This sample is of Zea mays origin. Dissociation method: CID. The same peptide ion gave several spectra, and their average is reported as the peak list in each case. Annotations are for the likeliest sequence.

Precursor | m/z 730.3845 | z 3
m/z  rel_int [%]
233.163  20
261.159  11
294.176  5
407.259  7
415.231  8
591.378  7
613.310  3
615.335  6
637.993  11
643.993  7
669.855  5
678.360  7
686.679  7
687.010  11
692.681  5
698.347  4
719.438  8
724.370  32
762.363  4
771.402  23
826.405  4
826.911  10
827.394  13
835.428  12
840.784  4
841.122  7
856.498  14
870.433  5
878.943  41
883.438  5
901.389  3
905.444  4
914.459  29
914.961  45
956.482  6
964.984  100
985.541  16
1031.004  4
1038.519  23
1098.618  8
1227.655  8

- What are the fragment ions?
  233.163 a2+ | 261.159 b2+ | 294.176 y2+ | 407.259 y3+ | 415.231 b4-H2O+ | 591.378 y5+ | 669.855 y11-NH3++ | 678.360 y11++ | 692.681 y17+++ | 719.438 y6+ | 724.370 precursor-H2O+++ | 771.402 y12++ | 835.428 y13++ | 856.498 y7+ | 870.433 y14-NH3++ | 878.943 y14++ | 905.444 y15-H2O++ | 914.459 y15++ | 914.961 y15++ isotope | 956.482 y16-NH3++ | 964.984 y16++ | 985.541 y8+ | 1038.519 y17++ | 1098.618 y9+ | 1227.655 y10+

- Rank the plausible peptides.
  LFTASQWQELEHQALIFK, 0.99